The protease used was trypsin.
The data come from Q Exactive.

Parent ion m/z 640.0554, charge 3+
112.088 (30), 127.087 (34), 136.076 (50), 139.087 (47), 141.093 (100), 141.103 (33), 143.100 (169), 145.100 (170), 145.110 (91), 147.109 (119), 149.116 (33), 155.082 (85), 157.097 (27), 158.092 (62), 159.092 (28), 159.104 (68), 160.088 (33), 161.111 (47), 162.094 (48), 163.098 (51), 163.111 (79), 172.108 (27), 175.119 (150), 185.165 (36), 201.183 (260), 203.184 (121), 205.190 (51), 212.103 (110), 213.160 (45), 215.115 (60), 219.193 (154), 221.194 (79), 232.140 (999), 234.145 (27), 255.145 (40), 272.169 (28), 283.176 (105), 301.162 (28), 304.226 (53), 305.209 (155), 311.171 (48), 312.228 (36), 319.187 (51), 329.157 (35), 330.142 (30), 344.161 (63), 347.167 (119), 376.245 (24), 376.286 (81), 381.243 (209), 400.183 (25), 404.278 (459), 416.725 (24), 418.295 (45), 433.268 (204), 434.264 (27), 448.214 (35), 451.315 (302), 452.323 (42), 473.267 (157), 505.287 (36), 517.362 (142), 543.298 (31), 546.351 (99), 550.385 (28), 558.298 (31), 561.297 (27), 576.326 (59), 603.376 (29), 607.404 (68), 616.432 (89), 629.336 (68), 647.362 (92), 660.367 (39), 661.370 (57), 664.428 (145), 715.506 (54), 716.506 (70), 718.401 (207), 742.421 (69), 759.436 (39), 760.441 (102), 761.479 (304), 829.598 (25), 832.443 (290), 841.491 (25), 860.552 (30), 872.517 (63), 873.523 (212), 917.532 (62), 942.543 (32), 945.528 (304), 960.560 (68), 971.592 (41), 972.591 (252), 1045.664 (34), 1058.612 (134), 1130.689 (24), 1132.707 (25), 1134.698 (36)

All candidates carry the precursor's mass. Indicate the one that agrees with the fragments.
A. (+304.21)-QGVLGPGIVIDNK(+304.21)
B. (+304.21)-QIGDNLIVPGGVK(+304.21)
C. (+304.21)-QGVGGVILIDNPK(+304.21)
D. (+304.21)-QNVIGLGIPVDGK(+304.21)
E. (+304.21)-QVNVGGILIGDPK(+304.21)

(+304.21)-QIGDNLIVPGGVK(+304.21), listed as B.

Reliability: near certain, 99%
Peaks accounted for:
212.103 → PGG internal
305.209 → tag ion
311.171 → VPGG internal
381.243 → y5²⁺
400.183 → IGDN internal
433.268 → b1
451.315 → y1
546.351 → b2
550.385 → y2
603.376 → b3
607.404 → y3
664.428 → y4
718.401 → b4
761.479 → y5
832.443 → b5
860.552 → y6
917.532 → a6
945.528 → b6
1058.612 → b7
Further peaks fit a co-eluting peptide: (+304.21)-AEAAAPYTVLAQSAPR, charge 3, m/z 640.69; its peaks: y1 175.119, y2 272.169, b2 505.287, y5 558.298, b3 576.326, y6 629.336, b4 647.362, y7 742.421, y8 841.491